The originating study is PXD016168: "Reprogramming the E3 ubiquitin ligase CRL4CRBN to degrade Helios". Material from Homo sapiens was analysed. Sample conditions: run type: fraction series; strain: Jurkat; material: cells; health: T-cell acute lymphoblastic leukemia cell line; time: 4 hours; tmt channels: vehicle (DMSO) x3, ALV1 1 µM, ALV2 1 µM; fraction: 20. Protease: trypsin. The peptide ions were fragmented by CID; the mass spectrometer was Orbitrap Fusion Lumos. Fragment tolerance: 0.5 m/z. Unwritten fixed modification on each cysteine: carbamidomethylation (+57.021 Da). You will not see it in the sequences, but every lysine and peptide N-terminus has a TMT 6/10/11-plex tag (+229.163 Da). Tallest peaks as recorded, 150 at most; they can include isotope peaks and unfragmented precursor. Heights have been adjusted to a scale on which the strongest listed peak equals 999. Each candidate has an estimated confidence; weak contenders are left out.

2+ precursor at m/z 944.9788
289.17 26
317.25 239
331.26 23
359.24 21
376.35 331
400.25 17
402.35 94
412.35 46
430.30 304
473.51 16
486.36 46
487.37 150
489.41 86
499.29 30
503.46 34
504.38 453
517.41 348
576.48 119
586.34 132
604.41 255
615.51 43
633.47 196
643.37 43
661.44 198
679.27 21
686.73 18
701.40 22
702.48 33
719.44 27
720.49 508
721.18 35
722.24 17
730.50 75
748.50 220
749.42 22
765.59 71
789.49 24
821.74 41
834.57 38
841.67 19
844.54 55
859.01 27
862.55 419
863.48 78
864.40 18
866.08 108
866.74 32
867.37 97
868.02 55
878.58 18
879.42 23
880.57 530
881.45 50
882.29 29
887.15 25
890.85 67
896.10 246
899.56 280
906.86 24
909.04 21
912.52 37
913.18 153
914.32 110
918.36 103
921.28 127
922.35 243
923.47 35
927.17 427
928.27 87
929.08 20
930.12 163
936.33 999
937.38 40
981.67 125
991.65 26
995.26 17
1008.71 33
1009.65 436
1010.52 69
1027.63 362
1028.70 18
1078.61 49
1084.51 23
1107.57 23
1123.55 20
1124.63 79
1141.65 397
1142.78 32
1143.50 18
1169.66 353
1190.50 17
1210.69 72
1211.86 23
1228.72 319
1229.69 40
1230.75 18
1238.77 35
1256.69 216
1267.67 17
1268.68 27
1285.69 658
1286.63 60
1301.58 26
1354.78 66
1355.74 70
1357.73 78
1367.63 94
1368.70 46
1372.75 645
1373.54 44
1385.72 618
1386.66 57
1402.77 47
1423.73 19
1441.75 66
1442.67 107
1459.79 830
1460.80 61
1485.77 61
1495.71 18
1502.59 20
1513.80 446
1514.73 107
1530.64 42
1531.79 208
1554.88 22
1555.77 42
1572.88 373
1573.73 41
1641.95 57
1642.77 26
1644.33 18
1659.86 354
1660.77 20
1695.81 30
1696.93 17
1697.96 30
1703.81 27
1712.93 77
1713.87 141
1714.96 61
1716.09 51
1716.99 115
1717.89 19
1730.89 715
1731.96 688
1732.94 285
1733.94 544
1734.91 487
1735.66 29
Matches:
- SLSSGSNFCSEQK, probability 99%
Chemical formula: C73[13C]8H131N19[15N]2O28S
Protein match: Methyl-CpG-binding domain protein 4 (MBD4, O95243)
Residues: 316-328
Residues whose order the peaks leave open: none
Annotation: 317.25 b1, 376.35 y1, 402.35 a2, 412.35 b2-H2O, 430.30 b2, 486.36 y2-H2O, 487.37 y2-NH3, 489.41 a3, 504.38 y2, 517.41 b3, 576.48 a4, 586.34 b4-H2O, 604.41 b4, 615.51 y3-H2O, 633.47 y3, 661.44 b5, 702.48 y4-H2O, 720.49 y4, 748.50 b6, 749.42 b6 iso1, 834.57 a7, 844.54 b7-H2O, 862.55 b7, 880.57 y5, 881.45 y5 iso1, 936.33 parent-H2O²⁺, 981.67 a8, 991.65 b8-H2O, 1009.65 b8, 1027.63 y6, 1028.70 y6 iso1, 1124.63 y7-NH3, 1141.65 y7, 1142.78 y7 iso1, 1169.66 b9, 1210.69 y8-H2O, 1211.86 y8-H2O iso1, 1228.72 y8, 1229.69 y8 iso1, 1256.69 b10, 1267.67 y9-H2O, 1268.68 y9-NH3, 1285.69 y9, 1286.63 y9 iso1, 1354.78 y10-H2O, 1355.74 y10-NH3, 1357.73 a11, 1367.63 b11-H2O, 1372.75 y10, 1385.72 b11, 1386.66 b11 iso1, 1441.75 y11-H2O, 1442.67 y11-NH3, 1459.79 y11, 1460.80 y11 iso1, 1485.77 a12, 1513.80 b12, 1514.73 b12 iso1, 1554.88 y12-H2O, 1555.77 y12-NH3, 1572.88 y12, 1573.73 y12 iso1